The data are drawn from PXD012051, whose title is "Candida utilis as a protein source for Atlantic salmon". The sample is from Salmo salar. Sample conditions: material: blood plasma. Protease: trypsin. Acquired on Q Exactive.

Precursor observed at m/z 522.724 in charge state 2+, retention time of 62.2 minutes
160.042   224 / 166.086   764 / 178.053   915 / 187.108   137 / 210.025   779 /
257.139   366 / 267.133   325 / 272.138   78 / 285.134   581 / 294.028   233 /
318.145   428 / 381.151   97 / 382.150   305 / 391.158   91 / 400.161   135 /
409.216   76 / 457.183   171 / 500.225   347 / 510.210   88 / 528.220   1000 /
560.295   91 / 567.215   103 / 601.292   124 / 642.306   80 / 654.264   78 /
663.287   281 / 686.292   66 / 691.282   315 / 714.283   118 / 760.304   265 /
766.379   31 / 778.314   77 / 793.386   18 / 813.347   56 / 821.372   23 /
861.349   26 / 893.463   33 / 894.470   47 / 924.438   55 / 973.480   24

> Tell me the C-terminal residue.
F (phenylalanine).

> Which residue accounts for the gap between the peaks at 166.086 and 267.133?
The gap equals 101.047 and corresponds to threonine (T), which has a residue mass of 101.048.

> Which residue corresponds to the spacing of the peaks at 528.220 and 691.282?
The observed gap, 163.062, agrees with the residue mass of tyrosine (Y), 163.063.

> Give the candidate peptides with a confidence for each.
HFDGAYSTF (prob. 0.99)

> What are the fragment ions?
528.220 b5; 166.086 y1; 285.134 b2; 257.139 a2; 500.225 a5; 267.133 y2; 691.282 b6; 382.150 b3-H2O; 663.287 a6; 457.183 b4; 400.161 b3; 391.158 int FDGA; 510.210 b5-H2O; 778.314 b7; 861.349 b8-H2O